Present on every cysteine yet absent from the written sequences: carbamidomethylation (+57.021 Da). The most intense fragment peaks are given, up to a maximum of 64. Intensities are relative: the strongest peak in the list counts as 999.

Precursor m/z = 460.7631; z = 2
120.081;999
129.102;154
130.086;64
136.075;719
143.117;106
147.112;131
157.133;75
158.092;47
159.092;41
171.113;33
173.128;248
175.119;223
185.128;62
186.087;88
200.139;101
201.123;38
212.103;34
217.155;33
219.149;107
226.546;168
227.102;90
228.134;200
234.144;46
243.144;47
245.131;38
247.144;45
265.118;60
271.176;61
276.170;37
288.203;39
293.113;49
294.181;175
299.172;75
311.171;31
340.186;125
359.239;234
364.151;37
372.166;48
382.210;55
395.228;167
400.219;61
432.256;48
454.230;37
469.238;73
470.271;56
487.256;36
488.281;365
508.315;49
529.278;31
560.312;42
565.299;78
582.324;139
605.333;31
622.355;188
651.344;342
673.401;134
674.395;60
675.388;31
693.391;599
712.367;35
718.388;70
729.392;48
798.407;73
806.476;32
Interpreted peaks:
imm(F): 120.08
y1-H2O: 129.10
y1-NH3: 130.09
y1: 147.11
a3: 200.14
b3: 228.13
a4: 271.18
y2-H2O: 276.17
y2: 294.18
b4: 299.17
y3: 395.23
internal ANLT: 400.22
y8++: 432.26
y4: 508.32
y5-NH3: 605.33
y5: 622.36
y6-H2O: 675.39
y6: 693.39
y7: 806.48
Peptide call: GGIANLTFK [very high, 99%]
Molecular formula: C42H69N11O12 | Precursor mass error: -1.2 ppm | Matched intensity: 41% | Backbone bonds with an ion: 8 of 8 | From protein: Uncharacterized protein (Ferpe_1343, H9UD27) | Location: 290-298 | Organism: Fervidobacterium pennivorans | Neutral mass: 919.512 Da | Order taken from the database: none
Another precursor seems to contribute: KNPELFYEAIR/3 at m/z 460.58, with y1 175.12, b2 243.14, y2 288.20, y3 359.24, b4 469.24, y4 488.28, b5 582.32, y5 651.34, b6 729.39

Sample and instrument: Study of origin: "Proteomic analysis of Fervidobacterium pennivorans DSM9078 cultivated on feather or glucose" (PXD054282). Taxon: Fervidobacterium pennivorans DSM 9078. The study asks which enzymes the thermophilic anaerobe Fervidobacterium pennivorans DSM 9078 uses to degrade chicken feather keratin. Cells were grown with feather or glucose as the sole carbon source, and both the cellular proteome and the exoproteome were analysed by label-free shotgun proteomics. Digestion of the proteins employed trypsin. The measurements were made on Orbitrap Exploris 480.